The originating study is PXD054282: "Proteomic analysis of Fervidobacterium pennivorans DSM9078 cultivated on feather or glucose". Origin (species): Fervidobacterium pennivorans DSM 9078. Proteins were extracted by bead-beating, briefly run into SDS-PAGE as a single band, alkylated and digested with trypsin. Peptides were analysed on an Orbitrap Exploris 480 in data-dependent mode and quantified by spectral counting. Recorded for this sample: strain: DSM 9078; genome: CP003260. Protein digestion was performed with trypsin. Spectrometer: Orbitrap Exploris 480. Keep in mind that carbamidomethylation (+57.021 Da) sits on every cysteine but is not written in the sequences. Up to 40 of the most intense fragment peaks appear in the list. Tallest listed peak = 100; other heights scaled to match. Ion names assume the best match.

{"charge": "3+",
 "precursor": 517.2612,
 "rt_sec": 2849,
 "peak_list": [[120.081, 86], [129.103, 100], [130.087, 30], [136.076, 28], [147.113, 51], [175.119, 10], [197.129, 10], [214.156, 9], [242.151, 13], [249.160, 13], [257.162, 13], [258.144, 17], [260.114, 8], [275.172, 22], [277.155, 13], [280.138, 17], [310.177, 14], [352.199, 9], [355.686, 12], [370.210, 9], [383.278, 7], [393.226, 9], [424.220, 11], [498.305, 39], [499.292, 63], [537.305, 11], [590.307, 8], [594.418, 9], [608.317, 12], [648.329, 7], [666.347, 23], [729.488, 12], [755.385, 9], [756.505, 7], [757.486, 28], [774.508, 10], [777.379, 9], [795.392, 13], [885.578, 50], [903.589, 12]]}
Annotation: 147.113 = y1 +K; 310.177 = y2 +Y; 424.220 = y3 +N; 537.305 = y4 +L; 666.347 = y5 +E; 795.392 = y6 +E; 280.138 = b3 +AAH; 393.226 = b4 +I; 608.317 = b6 +TN; 755.385 = b7 +F; 129.103 = y1-H2O; 130.087 = y1-NH3; 777.379 = y6-H2O; 590.307 = b6-H2O; 352.199 = int. HIT; 120.081 = immonium F; 136.076 = immonium Y
Suggested sequence: AAHITNFEELNYK (very strong, 99%)
Molecular formula: C70H104N18O22 | Calculated mass: 1548.7573 Da | Precursor error: +2.9 ppm | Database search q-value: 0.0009 | Order taken from the database: A1-H3, T5-N6